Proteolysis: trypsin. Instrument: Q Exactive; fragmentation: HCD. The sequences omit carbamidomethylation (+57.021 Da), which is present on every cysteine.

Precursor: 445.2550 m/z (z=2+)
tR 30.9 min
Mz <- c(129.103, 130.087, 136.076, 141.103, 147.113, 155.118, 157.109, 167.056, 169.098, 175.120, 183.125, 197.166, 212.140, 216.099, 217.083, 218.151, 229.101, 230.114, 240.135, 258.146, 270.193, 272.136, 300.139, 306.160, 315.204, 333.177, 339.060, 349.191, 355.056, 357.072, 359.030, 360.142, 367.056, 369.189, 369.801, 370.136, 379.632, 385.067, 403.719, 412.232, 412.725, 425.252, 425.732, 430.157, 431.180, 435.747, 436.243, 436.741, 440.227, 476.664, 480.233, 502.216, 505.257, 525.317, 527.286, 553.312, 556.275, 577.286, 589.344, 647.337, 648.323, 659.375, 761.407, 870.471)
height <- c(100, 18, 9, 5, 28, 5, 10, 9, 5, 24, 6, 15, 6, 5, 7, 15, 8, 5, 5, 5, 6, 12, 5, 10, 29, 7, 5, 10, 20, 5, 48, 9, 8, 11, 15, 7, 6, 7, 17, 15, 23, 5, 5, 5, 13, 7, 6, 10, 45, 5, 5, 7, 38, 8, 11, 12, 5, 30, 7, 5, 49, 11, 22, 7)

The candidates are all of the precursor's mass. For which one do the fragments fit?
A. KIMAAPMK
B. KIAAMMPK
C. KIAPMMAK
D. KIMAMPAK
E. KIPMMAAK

Choice C (KIAPMMAK). Matched b and y fragment ions: 3 for A, 4 for B, 7 for C, 5 for D and 4 for E.

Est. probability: 99%
Annotation: 129.103 -> y1-H2O, 130.087 -> y1-NH3, 147.113 -> y1, 218.151 -> y2, 300.139 -> internal APM, 349.191 -> y3, 360.142 -> internal PMM, 431.180 -> internal APMM, 436.741 -> parent-NH3++, 480.233 -> y4, 577.286 -> y5, 648.323 -> y6, 761.407 -> y7